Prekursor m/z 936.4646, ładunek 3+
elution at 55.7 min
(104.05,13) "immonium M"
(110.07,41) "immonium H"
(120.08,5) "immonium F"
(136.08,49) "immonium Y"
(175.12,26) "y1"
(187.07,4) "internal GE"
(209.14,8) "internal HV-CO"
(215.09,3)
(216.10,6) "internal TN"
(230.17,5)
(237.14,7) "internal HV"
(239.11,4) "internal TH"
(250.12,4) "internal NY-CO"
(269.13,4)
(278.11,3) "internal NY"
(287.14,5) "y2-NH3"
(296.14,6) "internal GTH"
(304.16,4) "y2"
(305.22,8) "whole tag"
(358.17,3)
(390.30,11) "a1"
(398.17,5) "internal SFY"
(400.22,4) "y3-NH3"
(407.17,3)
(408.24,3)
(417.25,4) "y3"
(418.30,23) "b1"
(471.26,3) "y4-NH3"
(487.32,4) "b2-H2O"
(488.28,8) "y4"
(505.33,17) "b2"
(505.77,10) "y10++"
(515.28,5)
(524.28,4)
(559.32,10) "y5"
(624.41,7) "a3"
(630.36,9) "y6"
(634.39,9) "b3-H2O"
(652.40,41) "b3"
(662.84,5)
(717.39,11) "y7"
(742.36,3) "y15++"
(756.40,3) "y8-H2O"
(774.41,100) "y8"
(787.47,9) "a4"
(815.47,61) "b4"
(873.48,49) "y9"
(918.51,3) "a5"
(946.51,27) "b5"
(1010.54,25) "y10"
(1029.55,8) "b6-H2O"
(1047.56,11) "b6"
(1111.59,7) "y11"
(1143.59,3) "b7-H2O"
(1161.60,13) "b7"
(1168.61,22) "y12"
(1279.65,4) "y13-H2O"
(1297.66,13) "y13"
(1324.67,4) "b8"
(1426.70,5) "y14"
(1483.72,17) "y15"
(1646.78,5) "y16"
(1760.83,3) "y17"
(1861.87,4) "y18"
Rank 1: [TMTpro]-ISFYMTNYGEEGTHVGSAAALER - 0.99
Formula: C117[13C]7H188N30[15N]2O40S
Precursor error: +5.8 ppm
Matched intensity: 96%
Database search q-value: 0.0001
Taxon: Mus musculus
Observed mass: 2806.372 Da
Stretches of unproven order: none

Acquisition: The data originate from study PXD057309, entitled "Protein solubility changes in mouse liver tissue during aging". The sample originates from Mus musculus. Enzymatic digestion was performed using trypsin. MS instrument: Orbitrap Exploris 480 | fragmentation: HCD.